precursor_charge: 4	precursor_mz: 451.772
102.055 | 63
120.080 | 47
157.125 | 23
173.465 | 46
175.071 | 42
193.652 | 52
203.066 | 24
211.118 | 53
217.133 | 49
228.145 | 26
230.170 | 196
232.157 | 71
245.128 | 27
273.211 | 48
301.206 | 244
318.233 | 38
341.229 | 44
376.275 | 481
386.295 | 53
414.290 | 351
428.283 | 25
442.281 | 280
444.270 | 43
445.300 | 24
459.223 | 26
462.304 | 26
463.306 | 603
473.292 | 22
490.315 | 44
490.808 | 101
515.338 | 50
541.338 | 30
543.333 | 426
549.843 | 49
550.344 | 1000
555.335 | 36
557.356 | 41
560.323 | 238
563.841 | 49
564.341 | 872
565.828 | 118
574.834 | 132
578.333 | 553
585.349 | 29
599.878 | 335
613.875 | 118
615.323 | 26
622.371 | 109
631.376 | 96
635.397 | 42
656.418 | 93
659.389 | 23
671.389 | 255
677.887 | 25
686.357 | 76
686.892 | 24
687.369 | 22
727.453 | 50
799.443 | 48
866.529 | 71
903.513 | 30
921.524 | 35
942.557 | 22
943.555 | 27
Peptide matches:
  [+229.1629]-AIELARPFVDSK[+229.1629] (secure)
Mods: a TMT 6/10/11-plex tag on the N-terminus and a TMT 6/10/11-plex tag on K12
Chemical formula: C77[13C]8H140N18[15N]2O22
Calculated mass: 1803.0660 Da
Explained intensity: 74%
Bonds covered: 11 of 11
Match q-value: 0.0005
From protein: Trehalase (CTHT_0056580, G0SCB0)
Protein positions: 45-56
Measured neutral mass: 1803.059 Da
Residues the ladder does not order: none
Fragment assignments: [(376.275, "y1"), (463.306, "y2"), (232.157, "y2 2+"), (578.333, "y3"), (921.524, "y6"), (574.834, "y8 2+"), (631.376, "y9 2+"), (301.206, "b1"), (414.290, "b2"), (543.333, "b3"), (656.418, "b4"), (727.453, "b5"), (442.281, "b6 2+"), (490.808, "b7 2+"), (564.341, "b8 2+"), (613.875, "b9 2+"), (671.389, "b10 2+"), (445.300, "y2-H2O"), (560.323, "y3-H2O"), (659.389, "y4-H2O"), (903.513, "y6-H2O"), (565.828, "y8-H2O 2+"), (622.371, "y9-H2O 2+"), (686.892, "y10-H2O 2+"), (866.529, "b6-NH3"), (555.335, "b8-H2O 2+"), (273.211, "a1"), (386.295, "a2"), (515.338, "a3"), (175.071, "DS-CO internal"), (203.066, "DS internal"), (217.133, "PF-CO internal"), (228.145, "AR internal"), (245.128, "PF internal"), (341.229, "LAR internal"), (459.223, "PFVD internal"), (102.055, "immonium E"), (120.080, "immonium F"), (230.170, "intact tag")]

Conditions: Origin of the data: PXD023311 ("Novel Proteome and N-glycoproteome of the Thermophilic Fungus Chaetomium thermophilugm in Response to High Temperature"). Origin (species): Thermochaetoides thermophila. Conditions of this sample: strain: CGMCC 3.17990; material: mycelium; medium: CCM medium; time: 3 days growth; temperature: 30, 50 and 55 °C mixed in one TMT set; fraction: 16. The enzyme used for digestion was trypsin. Fragmentation was carried out by HCD, with Q Exactive Plus as the instrument.